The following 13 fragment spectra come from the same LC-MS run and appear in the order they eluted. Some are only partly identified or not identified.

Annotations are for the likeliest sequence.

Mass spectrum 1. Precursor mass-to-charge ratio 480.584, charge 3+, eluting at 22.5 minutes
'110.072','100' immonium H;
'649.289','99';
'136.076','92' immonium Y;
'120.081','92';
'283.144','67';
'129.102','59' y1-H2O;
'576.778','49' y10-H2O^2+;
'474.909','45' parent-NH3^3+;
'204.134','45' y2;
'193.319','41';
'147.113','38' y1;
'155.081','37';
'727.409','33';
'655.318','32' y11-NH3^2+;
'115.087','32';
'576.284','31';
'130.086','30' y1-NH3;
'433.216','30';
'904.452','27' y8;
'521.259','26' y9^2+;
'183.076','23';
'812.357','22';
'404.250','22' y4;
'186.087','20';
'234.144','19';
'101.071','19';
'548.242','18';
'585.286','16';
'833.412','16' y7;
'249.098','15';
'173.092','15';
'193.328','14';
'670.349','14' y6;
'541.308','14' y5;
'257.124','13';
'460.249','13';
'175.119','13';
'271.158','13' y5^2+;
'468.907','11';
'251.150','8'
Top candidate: LRQ[Deamidated]HAYEHSLGK
How sure: fairly confident
Alternatives: LR[Deamidated]QHAYEHSLGK (doubtful)
Localization is not certain.

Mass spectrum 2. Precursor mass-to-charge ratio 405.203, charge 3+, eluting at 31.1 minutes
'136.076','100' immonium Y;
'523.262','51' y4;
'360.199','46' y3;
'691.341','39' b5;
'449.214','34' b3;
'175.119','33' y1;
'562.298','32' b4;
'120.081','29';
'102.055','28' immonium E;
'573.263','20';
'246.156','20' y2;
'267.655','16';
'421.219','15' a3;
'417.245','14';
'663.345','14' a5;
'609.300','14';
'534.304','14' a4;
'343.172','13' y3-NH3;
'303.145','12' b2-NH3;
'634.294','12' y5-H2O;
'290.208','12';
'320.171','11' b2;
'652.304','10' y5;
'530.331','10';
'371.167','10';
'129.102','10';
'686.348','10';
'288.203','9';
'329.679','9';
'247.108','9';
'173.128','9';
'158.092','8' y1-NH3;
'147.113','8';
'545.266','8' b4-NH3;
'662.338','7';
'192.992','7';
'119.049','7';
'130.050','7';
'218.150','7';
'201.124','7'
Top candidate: YRQ[Deamidated]LEYNAR
How sure: confident
Alternatives: none

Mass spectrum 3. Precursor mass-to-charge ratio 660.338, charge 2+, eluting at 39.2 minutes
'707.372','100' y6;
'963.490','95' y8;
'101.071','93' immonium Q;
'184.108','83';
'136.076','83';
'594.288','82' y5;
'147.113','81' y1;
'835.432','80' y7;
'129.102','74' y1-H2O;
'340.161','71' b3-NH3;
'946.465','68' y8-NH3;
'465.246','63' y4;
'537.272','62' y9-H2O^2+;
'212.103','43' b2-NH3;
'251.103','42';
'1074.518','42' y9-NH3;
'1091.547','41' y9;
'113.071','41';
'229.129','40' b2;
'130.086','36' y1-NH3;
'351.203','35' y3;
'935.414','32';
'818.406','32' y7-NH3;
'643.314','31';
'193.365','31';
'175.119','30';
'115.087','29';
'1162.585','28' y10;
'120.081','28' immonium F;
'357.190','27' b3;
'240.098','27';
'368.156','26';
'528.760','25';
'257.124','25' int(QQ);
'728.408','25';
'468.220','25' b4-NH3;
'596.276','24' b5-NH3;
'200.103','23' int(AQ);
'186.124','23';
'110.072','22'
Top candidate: R[Deamidated]AQQQLENGFK
How sure: confident
Alternatives: none

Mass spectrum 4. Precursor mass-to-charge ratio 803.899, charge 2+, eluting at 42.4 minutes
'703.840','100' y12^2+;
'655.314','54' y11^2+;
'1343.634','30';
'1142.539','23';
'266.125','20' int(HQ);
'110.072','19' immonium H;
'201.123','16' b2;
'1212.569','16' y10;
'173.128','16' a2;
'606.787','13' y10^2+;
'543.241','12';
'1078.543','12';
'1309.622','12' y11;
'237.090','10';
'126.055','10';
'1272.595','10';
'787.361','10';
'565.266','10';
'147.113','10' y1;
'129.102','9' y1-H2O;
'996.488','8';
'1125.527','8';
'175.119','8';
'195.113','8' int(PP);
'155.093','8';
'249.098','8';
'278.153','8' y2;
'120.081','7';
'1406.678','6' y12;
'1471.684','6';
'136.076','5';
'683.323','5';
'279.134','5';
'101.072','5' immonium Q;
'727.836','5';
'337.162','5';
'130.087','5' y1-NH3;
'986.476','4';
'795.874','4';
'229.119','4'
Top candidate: TVPPPVNTHQEQ[Deamidated]MK
How sure: doubtful
Alternatives: TVPPPVN[Deamidated]THQEQMK (doubtful); TVPPPVNTHQ[Deamidated]EQMK (doubtful)
Localization is not certain.

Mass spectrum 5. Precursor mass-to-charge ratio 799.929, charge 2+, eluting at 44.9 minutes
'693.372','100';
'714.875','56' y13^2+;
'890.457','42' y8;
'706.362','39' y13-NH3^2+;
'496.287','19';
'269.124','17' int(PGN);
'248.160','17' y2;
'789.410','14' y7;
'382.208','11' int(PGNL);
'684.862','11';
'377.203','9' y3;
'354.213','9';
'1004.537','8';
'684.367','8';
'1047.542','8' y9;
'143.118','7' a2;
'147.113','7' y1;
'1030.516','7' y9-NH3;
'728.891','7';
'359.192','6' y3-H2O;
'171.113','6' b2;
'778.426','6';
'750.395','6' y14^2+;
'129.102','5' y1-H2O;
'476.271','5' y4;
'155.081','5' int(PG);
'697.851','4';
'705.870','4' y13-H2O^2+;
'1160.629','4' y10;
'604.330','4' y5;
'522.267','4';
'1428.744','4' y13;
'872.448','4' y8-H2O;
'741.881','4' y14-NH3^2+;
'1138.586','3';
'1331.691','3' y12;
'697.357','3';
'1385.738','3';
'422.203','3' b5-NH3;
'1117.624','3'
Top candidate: VAPGNLR[Deamidated]TGQQVETK
How sure: confident
Alternatives: none

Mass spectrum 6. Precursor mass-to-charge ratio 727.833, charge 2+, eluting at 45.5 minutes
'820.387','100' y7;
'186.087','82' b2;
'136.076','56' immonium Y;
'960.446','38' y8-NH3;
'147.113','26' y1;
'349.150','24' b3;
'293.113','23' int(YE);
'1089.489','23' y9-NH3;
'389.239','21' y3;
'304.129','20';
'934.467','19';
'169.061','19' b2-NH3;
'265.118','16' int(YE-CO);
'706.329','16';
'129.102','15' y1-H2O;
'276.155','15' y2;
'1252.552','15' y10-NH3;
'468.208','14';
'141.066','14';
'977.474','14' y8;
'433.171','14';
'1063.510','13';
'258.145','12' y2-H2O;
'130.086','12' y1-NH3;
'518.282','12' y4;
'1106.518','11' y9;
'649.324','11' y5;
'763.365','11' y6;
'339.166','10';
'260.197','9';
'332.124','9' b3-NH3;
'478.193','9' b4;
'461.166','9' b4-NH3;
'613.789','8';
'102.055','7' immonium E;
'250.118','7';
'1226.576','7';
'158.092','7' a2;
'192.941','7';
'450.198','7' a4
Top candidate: ANYER[Deamidated]GNMELEK
How sure: confident
Alternatives: none

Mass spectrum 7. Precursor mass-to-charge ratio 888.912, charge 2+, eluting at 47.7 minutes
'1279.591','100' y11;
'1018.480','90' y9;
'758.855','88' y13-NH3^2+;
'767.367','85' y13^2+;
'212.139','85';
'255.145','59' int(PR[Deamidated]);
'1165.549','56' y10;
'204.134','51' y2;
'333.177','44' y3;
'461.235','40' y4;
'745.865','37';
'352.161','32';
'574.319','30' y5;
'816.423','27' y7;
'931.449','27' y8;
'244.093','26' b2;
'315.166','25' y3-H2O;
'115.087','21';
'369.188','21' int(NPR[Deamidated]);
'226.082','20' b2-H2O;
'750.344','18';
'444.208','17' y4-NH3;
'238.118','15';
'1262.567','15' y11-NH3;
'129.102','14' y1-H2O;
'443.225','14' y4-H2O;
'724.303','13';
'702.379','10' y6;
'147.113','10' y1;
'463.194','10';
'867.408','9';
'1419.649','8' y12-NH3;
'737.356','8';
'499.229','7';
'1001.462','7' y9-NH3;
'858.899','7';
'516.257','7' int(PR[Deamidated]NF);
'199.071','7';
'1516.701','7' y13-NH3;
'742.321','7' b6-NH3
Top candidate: ENPR[Deamidated]NFSDNQLQEGK
How sure: confident
Alternatives: none

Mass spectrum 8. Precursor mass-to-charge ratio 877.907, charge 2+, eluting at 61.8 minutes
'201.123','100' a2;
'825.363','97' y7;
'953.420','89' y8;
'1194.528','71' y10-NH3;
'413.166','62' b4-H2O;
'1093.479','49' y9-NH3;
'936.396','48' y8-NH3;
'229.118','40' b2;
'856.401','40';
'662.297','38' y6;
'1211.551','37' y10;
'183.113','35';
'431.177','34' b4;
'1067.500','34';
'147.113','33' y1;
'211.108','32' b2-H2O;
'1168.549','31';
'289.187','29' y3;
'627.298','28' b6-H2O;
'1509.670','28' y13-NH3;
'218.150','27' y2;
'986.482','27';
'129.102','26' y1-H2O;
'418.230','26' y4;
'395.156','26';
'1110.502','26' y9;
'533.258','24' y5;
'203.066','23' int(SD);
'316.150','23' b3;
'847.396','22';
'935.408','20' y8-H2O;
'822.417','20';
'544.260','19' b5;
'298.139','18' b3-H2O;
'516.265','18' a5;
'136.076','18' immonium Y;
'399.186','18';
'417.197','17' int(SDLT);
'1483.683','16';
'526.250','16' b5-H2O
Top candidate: EVSDLTR[Deamidated]QYEDEAAK
How sure: confident
Alternatives: none

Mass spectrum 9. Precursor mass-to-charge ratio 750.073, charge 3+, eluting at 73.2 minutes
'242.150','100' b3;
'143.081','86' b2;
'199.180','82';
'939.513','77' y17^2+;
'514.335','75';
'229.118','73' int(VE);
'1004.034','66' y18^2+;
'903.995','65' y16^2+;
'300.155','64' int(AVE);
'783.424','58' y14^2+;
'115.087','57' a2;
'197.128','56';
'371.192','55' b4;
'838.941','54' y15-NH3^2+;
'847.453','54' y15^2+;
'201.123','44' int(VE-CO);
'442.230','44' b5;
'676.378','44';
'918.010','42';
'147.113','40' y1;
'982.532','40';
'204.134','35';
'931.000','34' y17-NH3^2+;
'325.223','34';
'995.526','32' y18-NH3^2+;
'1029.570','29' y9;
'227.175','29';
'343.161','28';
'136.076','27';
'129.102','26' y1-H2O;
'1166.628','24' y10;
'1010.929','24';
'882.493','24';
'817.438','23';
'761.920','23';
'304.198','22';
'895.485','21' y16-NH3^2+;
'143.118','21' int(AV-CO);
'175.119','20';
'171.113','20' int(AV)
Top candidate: AAVEALQSQALHATSQ[Deamidated]QPLRK
How sure: tentative
Alternatives: AAVEALQSQALHATSQQ[Deamidated]PLRK (doubtful)
Localization is not certain.

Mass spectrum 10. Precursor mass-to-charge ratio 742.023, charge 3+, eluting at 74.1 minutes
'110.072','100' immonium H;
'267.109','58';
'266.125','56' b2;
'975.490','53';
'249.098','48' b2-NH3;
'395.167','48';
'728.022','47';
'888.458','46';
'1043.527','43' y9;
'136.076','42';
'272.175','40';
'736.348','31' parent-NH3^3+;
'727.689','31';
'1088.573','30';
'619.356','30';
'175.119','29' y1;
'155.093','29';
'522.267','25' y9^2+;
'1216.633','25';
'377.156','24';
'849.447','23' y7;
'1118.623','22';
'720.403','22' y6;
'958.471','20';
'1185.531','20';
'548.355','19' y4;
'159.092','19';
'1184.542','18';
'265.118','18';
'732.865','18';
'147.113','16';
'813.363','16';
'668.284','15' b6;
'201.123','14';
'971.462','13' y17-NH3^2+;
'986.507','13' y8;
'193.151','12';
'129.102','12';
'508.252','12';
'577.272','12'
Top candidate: HQAEMALN[Deamidated]ERGHEGDFLIR
How sure: leaning
Alternatives: HQAEMALNER[Deamidated]GHEGDFLIR (doubtful)
Localization is not certain.

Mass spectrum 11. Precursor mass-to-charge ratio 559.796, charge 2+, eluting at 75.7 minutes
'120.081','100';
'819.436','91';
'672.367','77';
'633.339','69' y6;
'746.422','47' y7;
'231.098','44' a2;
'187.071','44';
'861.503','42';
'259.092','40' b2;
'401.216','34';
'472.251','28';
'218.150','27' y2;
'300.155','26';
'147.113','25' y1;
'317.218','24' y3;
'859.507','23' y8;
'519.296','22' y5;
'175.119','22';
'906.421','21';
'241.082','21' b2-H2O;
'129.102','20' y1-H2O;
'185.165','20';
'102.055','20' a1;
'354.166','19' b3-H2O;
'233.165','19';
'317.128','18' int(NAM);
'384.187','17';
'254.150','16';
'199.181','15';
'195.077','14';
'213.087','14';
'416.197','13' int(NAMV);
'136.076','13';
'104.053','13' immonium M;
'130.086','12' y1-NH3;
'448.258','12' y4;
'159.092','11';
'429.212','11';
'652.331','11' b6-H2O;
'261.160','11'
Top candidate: EELLNAMVAK isolated at M+1
How sure: fairly confident
Alternatives: none

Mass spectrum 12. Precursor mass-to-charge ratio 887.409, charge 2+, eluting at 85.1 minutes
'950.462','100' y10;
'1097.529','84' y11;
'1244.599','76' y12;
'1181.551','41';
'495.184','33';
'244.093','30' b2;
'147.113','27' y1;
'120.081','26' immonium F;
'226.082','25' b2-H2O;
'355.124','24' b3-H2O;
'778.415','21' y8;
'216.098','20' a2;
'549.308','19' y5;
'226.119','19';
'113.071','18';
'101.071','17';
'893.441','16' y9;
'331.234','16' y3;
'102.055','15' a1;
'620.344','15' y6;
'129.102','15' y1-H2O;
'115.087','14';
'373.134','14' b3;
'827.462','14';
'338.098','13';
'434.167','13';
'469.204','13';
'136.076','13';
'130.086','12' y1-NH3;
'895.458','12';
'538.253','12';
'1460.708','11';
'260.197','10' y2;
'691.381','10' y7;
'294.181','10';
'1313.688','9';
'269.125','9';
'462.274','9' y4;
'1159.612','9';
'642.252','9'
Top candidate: ENER[Deamidated]FFGDSAASMAIK
How sure: confident
Alternatives: none

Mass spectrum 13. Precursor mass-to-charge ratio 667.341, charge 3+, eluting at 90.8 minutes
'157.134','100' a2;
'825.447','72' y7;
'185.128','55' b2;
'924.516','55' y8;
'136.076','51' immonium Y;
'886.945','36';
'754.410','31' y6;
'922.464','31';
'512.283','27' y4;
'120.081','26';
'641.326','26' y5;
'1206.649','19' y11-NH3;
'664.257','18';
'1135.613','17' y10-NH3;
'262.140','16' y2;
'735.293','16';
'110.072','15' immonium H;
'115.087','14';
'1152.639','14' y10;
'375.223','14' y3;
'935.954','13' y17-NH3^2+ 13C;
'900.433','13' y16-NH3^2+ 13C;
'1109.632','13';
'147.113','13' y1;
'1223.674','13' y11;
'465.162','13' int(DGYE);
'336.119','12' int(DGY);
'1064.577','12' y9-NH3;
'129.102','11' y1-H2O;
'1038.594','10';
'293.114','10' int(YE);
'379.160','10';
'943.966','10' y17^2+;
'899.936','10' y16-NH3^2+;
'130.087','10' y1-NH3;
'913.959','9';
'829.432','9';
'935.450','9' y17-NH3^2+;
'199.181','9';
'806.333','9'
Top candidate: IADGYEQAAR[Deamidated]VAIEHLDK
How sure: confident
Alternatives: none

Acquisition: This sample is of Homo sapiens origin. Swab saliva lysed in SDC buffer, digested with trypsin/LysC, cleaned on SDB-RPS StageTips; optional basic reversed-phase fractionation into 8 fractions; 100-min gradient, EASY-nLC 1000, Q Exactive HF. Enzymatic digestion was performed using trypsin. Fragmentation | HCD.